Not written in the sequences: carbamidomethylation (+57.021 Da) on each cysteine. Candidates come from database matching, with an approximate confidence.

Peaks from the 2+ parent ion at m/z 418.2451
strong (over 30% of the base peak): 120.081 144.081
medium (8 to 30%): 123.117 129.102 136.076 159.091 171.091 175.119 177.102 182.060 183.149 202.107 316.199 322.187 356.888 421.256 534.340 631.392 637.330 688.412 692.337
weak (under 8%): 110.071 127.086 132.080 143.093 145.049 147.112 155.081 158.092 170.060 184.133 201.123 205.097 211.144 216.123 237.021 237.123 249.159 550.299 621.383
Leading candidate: FGPLFVR (firm)
Mods: none | Theoretical neutral mass: 834.4752 Da | Share of listed intensity explained: 47% | Bond coverage: 5 of 6 | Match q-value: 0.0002 | Taxon: Homo sapiens | Observed mass: 834.476 Da | Order not shown by the fragments: F5-V6
Assigned peaks:
Imm-F	120.081
y3	421.256
y1	175.119
y4	534.340
y6	688.412
y5++	316.199
int. PL-CO	183.149
y5	631.392
a2	177.102
y1-NH3	158.092
int. PL	211.144
int. GP	155.081
b2	205.097
int. GP-CO	127.086

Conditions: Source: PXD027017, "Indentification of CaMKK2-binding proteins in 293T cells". In terms of species, the sample is from Homo sapiens. Flag immunoprecipitation from 293T cells overexpressing Flag-EV or Flag-CaMKK2; SDS-PAGE separation, in-gel digestion, peptide extraction; LC-MS/MS on Q Exactive; Proteome Discoverer 2.1. Digestion of the proteins employed trypsin. Fragmentation: HCD; instrument: Q Exactive.